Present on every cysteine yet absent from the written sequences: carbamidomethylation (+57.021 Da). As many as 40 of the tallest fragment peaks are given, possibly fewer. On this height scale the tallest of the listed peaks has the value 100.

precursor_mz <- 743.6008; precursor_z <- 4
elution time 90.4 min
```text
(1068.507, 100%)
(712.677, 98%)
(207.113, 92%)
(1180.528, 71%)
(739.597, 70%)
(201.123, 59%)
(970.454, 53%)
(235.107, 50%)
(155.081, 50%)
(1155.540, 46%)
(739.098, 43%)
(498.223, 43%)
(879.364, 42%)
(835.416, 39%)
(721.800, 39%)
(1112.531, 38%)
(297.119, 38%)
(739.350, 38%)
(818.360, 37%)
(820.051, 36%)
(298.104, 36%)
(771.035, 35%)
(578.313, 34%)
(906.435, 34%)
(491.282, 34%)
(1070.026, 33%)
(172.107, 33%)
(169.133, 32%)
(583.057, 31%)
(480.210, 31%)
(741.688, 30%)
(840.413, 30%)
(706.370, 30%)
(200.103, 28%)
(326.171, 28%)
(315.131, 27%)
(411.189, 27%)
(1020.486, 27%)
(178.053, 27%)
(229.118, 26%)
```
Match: QADLSFSSPVEMKNEKSEEEQSSASVK [90%]
Elemental formula: C123H199N33O50S
Calculated mass: 2970.3764 Da
Bond coverage: 12 of 26
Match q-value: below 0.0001
Protein match: Heterogeneous nuclear ribonucleoproteins C1/C2 (Hnrnpc, Q9Z204)
Position in protein: 225-251
Precursor neutral mass: 2970.374 Da
Peak labels:
```text
(1068.507, 100%) <y19^2+>
(712.677, 98%) <y19^3+>
(207.113, 92%) <internal SF-28>
(1180.528, 71%) <y11>
(739.597, 70%) <p-17^4+ 13C>
(201.123, 59%) <internal LS>
(970.454, 53%) <y17^2+>
(235.107, 50%) <internal SF>
(155.081, 50%) <n/a>
(1155.540, 46%) <y21^2+>
(739.098, 43%) <p-18^4+>
(498.223, 43%) <b5-17>
(879.364, 42%) <n/a>
(835.416, 39%) <y8>
(721.800, 39%) <n/a>
(1112.531, 38%) <n/a>
(297.119, 38%) <b3-18>
(739.350, 38%) <p-17^4+>
(818.360, 37%) <b8-18>
(820.051, 36%) <n/a>
(298.104, 36%) <b3-17>
(771.035, 35%) <n/a>
(578.313, 34%) <y6>
(906.435, 34%) <n/a>
(491.282, 34%) <y5>
(1070.026, 33%) <n/a>
(172.107, 33%) <a2>
(169.133, 32%) <n/a>
(583.057, 31%) <n/a>
(480.210, 31%) <n/a>
(741.688, 30%) <y20^3+>
(840.413, 30%) <y15^2+>
(706.370, 30%) <y7>
(200.103, 28%) <b2>
(326.171, 28%) <internal PVE>
(315.131, 27%) <b3>
(411.189, 27%) <b4-17>
(1020.486, 27%) <n/a>
(178.053, 27%) <n/a>
(229.118, 26%) <internal DL>
```

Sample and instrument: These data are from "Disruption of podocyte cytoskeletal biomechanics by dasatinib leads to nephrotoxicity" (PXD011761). Sample organism: Mus musculus. Sample conditions: strain: conditionally immortalized mouse podocyte line; material: differentiated podocytes (cultured cells); treatment: dasatinib; dose: 2 µM; time: 1 h treatment; extract: phosphotyrosine immunoprecipitation, in-gel trypsin digest. Digestion: trypsin. The measurements were made on Q Exactive.